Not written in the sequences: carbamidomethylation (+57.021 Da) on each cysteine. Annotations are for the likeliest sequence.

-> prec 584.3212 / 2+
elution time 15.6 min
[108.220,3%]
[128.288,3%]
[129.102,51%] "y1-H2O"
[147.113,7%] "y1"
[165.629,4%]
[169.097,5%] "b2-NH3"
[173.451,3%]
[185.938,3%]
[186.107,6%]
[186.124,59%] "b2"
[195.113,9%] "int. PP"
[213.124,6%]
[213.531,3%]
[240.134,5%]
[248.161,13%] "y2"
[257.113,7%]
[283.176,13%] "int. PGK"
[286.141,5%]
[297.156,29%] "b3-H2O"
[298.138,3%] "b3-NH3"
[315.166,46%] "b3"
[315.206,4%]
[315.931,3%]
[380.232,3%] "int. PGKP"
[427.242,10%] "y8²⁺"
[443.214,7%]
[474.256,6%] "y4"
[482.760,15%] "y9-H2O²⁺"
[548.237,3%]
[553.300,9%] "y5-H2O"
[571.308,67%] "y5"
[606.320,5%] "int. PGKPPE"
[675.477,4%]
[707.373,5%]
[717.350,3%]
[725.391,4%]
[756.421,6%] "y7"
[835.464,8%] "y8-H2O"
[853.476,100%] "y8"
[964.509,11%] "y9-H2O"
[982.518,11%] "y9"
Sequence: GKEPGKPPETK [0.99]
Mods: none | Intensity explained: 86% | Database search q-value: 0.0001 | From protein: Triadin (Trdn, E9Q9K5) | Protein positions: 344-354 | Species: Mus musculus | Observed mass: 1166.628 Da | Order not shown by the fragments: G1-K2, G5-K6, P8-E9

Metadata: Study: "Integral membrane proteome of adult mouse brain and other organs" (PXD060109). Species of origin: Mus musculus. Proteins were digested with trypsin.